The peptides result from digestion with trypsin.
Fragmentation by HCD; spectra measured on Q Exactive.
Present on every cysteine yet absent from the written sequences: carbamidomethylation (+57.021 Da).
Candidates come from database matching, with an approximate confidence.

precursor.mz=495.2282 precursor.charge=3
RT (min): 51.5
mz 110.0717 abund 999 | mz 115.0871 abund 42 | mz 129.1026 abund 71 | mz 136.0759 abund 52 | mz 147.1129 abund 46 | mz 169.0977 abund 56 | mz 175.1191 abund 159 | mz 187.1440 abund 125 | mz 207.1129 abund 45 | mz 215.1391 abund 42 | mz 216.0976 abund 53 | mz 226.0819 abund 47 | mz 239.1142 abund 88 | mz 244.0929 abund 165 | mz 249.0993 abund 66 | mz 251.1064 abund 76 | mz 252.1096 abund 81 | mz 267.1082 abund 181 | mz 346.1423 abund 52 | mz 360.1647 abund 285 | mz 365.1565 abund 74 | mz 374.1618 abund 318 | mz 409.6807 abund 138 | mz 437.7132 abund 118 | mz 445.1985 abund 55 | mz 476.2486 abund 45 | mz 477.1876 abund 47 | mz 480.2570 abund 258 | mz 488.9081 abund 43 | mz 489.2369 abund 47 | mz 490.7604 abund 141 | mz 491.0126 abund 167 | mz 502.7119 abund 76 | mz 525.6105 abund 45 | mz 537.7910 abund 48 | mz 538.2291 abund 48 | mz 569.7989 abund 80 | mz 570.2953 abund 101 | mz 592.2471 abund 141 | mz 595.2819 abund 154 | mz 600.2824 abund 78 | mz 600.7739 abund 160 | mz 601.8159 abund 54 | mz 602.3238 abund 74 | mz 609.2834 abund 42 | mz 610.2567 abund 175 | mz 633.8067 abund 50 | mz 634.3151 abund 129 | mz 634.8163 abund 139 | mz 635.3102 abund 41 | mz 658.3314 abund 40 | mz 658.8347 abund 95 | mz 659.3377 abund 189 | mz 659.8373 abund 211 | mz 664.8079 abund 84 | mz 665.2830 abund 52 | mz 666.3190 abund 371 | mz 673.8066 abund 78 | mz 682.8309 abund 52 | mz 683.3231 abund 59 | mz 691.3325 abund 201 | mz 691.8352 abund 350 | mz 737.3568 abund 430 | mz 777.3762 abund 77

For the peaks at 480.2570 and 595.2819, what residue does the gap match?
The residue mass of aspartate (D) is 115.0269, which matches the gap of 115.0249.

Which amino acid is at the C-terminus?
Arginine [R].

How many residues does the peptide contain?
Peptide length = 14 residues.

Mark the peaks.
175.12 = y1; 480.26 = y4; 595.28 = y5; 666.32 = y6; 737.36 = y7; 437.71 = y8²⁺; 609.28 = y12²⁺; 673.81 = y13²⁺; 267.11 = b2; 610.26 = b6; 374.16 = b7²⁺; 409.68 = b8²⁺; 445.20 = b9²⁺; 502.71 = b10²⁺; 538.23 = b11²⁺; 600.28 = y12-H2O²⁺; 600.77 = y12-NH3²⁺; 664.81 = y13-H2O²⁺; 249.10 = b2-H2O; 592.25 = b6-H2O; 365.16 = b7-H2O²⁺; 239.11 = a2; 216.10 = internal GGT; 110.07 = Imm-H; 136.08 = Imm-Y

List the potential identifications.
HEQGGTHAADAYAR (99%)

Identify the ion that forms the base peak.
The identity of the m/z 110.0717 peak is Imm-H: the immonium ion of histidine.

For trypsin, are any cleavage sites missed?
No site was missed.

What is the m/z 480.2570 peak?
m/z 480.2570 represents y4, namely the last 4 residues (AYAR), charge 1+.